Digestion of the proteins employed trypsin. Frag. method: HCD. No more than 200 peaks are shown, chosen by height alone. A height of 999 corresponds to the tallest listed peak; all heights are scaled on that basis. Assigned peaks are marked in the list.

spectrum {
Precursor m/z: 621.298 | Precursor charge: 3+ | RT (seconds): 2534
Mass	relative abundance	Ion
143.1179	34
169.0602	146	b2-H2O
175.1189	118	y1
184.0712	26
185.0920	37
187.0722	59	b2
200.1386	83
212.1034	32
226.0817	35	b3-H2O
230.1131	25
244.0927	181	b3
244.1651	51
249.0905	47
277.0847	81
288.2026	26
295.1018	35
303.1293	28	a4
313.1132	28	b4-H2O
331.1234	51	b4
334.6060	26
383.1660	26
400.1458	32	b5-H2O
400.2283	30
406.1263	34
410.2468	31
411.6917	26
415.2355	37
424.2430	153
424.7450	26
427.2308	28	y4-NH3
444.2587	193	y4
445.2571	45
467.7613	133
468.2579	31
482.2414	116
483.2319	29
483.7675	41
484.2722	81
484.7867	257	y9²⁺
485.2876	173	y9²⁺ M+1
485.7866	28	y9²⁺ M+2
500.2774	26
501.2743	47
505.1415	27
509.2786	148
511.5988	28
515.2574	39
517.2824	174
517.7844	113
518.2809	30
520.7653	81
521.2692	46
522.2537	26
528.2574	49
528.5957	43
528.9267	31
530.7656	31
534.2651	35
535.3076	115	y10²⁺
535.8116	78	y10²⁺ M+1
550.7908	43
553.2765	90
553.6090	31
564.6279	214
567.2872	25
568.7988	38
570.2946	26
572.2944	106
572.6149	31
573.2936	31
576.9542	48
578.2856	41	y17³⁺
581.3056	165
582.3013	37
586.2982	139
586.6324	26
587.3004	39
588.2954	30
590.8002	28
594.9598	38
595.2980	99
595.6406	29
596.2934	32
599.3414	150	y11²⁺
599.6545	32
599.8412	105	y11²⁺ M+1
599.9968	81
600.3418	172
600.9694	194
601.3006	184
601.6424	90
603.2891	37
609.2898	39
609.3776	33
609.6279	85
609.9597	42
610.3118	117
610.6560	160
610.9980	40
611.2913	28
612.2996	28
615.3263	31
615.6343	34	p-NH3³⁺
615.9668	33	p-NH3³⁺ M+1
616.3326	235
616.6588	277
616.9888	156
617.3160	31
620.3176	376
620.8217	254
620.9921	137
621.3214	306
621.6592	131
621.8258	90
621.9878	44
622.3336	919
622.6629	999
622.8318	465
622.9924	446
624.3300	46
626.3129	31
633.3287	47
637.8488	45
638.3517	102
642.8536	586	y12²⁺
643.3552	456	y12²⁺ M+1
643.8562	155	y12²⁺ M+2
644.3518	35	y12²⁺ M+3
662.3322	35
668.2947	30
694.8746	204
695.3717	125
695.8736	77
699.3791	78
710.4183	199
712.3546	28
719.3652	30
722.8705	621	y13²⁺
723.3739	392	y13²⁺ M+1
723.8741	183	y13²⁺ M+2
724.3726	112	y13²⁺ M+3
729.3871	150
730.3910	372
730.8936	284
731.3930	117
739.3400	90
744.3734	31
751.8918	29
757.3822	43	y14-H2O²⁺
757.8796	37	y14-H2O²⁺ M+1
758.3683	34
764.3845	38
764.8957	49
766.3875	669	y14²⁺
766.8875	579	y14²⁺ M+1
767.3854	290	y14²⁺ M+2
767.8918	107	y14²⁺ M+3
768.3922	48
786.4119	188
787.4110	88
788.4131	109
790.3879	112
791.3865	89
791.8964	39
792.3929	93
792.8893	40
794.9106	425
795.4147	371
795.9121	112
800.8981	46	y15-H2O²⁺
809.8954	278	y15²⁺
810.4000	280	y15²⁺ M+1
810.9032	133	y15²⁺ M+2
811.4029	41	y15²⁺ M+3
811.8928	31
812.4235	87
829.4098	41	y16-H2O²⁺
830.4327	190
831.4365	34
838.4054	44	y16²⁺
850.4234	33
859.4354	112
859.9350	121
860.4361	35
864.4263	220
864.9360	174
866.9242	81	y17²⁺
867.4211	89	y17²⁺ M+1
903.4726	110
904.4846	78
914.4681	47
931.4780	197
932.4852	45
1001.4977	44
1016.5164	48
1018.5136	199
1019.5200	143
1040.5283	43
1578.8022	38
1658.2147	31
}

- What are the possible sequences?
  1. (+42.01)-SGGSSC(+57.02)SQTPSRAIPATR | near certain, 99%